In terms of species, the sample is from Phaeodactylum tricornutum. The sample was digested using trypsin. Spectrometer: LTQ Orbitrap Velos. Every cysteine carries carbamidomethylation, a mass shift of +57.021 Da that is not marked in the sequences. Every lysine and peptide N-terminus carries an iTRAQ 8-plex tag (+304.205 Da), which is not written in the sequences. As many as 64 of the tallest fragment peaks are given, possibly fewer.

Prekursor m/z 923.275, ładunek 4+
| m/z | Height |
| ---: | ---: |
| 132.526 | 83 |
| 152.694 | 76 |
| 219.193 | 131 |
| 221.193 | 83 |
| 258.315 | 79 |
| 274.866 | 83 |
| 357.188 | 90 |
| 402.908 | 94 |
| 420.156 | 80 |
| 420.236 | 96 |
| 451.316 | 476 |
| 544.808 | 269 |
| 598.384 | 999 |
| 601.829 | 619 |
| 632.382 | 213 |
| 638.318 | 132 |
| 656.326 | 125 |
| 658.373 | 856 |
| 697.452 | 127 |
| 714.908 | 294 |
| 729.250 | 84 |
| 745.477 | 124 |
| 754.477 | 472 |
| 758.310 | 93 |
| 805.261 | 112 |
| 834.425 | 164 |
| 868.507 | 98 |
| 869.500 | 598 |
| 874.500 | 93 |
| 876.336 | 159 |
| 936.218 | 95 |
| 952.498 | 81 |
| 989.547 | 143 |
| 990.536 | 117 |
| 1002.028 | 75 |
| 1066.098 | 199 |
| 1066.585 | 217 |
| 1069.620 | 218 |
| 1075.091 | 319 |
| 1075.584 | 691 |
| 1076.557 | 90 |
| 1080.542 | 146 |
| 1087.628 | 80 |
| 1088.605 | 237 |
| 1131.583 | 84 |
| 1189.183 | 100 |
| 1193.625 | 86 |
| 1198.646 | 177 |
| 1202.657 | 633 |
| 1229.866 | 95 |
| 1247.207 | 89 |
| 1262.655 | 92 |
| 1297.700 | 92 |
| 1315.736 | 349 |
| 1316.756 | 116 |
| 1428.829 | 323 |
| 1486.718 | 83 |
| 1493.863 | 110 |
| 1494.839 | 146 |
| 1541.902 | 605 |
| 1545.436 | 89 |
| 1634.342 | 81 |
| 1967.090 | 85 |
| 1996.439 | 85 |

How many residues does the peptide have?
It has 29 residues.

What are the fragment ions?
y1 +K at 451.316 | y2 +F at 598.384 | y3 +V at 697.452 | y4 +G at 754.477 | y5 +D at 869.500 | y7 +SI at 1069.620 | y8 +E at 1198.646 | y11 +PVV at 1493.863 | y18²⁺ at 1075.091 | b1 +D at 420.236 | b3 +LV at 632.382 | b4 +L at 745.477 | b6 +Q(deam)D at 989.547 | b7 +V at 1088.605 | b8 +N at 1202.657 | b9 +I at 1315.736 | b10 +L at 1428.829 | b11 +L at 1541.902 | y18-H2O²⁺ at 1066.098 | y18-NH3²⁺ at 1066.585 | y18²⁺ 13C at 1075.584

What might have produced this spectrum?
- DLVLQ(deam)DVNILLPLGTTDAPVVESIDGVFK | very high

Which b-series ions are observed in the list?
b1, b3, b4, b6, b7, b8, b9, b10 and b11.

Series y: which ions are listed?
y1, y2, y3, y4, y5, y7, y8, y11 and y18.

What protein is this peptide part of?
Coatomer subunit delta (COPdelta, B7GAY9), residues 401 to 429.

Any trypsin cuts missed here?
No site was missed.